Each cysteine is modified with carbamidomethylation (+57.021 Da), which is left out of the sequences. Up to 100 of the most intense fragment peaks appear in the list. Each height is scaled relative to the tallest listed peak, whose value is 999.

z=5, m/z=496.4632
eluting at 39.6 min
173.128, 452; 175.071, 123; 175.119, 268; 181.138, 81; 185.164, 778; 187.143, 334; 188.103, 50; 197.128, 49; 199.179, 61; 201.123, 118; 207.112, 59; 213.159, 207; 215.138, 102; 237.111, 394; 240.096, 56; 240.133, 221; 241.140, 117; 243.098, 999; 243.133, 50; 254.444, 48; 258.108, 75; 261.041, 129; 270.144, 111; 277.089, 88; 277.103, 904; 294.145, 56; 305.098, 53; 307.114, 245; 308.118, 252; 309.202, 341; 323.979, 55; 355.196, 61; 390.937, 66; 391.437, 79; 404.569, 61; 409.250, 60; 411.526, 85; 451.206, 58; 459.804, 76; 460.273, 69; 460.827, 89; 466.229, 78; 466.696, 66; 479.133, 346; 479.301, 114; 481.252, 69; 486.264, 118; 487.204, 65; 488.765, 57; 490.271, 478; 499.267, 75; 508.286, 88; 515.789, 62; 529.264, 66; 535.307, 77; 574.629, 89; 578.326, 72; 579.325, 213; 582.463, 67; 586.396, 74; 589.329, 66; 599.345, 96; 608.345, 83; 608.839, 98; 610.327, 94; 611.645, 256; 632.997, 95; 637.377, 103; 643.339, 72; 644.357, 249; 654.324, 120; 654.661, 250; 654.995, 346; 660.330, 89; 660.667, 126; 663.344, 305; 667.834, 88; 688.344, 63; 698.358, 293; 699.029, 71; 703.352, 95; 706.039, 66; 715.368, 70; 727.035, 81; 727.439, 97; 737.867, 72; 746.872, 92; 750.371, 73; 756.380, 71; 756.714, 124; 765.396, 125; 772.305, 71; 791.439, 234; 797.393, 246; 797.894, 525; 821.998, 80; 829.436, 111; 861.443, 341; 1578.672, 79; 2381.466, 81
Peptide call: VISSIEQKTSADGNEKKIEM[Oxidation]VR
Estimated confidence: 0.99
PTMs: oxidation on M20
Monoisotopic mass: 2477.2796 Da
Precursor error: +0.0 ppm
Matched intensity: 25%
Backbone bonds with an ion: 13 of 21
From protein: 14-3-3 protein gamma (YWHAG, P61981)
Taxon: Homo sapiens
Order taken from the database: V1-I2, S4-I5, E6-Q7, G13-E15, I18-V21
Fragment matches: 175.119 -> y1, 185.164 -> a2, 213.159 -> b2, 460.273 -> y7^2+, 486.264 -> y4-CH4SO, 515.789 -> y8-H2O^2+, 574.629 -> y15^3+, 578.326 -> y10-CH4SO^2+, 599.345 -> y5-CH4SO, 610.327 -> y10^2+, 660.330 -> y17^3+, 660.667 -> y17^3+ M+1, 663.344 -> y5, 667.834 -> y11^2+, 703.352 -> y12^2+, 727.035 -> y19^3+, 727.439 -> y6-CH4SO, 737.867 -> y13-H2O^2+, 746.872 -> y13^2+, 765.396 -> y14-CH4SO^2+, 791.439 -> y6, 797.393 -> y14^2+, 829.436 -> y15-CH4SO^2+, 861.443 -> y15^2+

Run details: The sample is from Homo sapiens. Conditioned medium (secretome) from SILAC-labelled POPX2-knockdown and control MDA-MB-231 cells, mixed, fractionated into 10 fractions, digested and analysed by LC-MS/MS on a Q Exactive. Sample details: strain: MDA-MB-231; material: conditioned medium (secretome); method: SILAC, Q Exactive. The proteins had been digested by trypsin. The experiment used HCD for fragmentation.